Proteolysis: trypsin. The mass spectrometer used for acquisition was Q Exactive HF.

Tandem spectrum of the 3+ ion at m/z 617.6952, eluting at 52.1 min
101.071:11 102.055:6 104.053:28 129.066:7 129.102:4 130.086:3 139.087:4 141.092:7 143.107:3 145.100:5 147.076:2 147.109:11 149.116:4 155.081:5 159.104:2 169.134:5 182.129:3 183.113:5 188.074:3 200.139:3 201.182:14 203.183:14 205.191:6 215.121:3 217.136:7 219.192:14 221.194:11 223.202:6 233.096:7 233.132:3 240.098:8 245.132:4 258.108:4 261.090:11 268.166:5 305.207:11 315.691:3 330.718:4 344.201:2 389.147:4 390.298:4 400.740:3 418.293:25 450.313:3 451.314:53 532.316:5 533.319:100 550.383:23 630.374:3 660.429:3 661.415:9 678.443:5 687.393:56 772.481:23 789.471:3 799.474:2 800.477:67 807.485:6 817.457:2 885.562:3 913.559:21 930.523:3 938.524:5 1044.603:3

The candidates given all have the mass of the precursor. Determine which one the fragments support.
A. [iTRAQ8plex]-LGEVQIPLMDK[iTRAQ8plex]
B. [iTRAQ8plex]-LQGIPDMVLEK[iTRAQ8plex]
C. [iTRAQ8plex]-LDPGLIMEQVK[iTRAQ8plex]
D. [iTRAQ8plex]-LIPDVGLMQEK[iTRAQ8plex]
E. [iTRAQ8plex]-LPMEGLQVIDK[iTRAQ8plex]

C, which is [iTRAQ8plex]-LDPGLIMEQVK[iTRAQ8plex]. Matches among the b and y ions: 2 for A, 2 for B, 12 for C, 2 for D and 2 for E.

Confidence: 0.99
Peak identities:
533.319 → b2
800.477 → b5
687.393 → b4
451.314 → y1
104.053 → immonium M
418.293 → b1
772.481 → a5
550.383 → y2
913.559 → b6
261.090 → internal ME
101.071 → immonium Q
661.415 → y3-NH3
240.098 → internal EQ-H2O
217.136 → internal IM-CO
233.096 → internal ME-CO
102.055 → immonium E
807.485 → y4
155.081 → internal PG
678.443 → y3
268.166 → internal PGL
938.524 → y5
389.147 → internal MEQ
390.298 → a1
245.132 → internal IM
258.108 → internal EQ
885.562 → a6
660.429 → y3-H2O
789.471 → y4-H2O
1044.603 → b7
630.374 → b3